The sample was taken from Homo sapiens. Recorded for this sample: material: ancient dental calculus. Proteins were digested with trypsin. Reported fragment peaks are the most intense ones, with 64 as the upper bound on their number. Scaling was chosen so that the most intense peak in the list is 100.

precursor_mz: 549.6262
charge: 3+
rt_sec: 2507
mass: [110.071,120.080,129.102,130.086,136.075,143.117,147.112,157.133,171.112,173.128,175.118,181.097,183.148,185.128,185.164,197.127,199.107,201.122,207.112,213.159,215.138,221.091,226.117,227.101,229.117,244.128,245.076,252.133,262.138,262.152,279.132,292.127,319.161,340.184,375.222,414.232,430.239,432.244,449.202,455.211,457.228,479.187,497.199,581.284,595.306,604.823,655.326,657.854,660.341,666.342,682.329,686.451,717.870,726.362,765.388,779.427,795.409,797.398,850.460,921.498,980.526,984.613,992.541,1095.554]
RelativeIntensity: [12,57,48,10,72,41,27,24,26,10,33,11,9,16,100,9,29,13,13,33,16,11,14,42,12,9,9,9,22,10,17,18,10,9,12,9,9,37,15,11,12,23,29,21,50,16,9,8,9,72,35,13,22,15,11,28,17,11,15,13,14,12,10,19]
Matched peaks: 185.164 -> a2, 136.075 -> imm. Y, 666.342 -> y6, 595.306 -> y5, 129.102 -> y1-H2O, 227.101 -> int(EP), 143.117 -> int(GL-CO), 432.244 -> y4, 213.159 -> b2, 199.107 -> int(PT), 779.427 -> y7, 147.112 -> y1, 171.112 -> int(GL), 157.133 -> int(AL-CO), 262.138 -> y2, 292.127 -> int(AYG), 185.128 -> int(AL), 449.202 -> int(YGLD), 850.460 -> y8, 726.362 -> b7, 921.498 -> y9, 201.122 -> int(IN[+0.9840]-CO), 375.222 -> y3, 229.117 -> int(IN[+0.9840]), 457.228 -> b4, 181.097 -> int(PT-H2O), 797.398 -> b8, 765.388 -> y15-H2O++, 455.211 -> int(IN[+0.9840]EP), 221.091 -> int(YG), 992.541 -> y10, 130.086 -> y1-NH3, 414.232 -> y4-H2O, 244.128 -> y2-H2O, 245.076 -> int(N[+0.9840]E), 655.326 -> b6, 660.341 -> y13++
Match: VIN[+0.9840]EPTAAALAYGLDK
Confidence: secure
PTMs: deamidation on N3
Calculated mass: 1645.8563 Da
Explained intensity: 66%
Observed mass: 1645.857 Da
Residues whose order the peaks leave open: V1-I2, P5-T6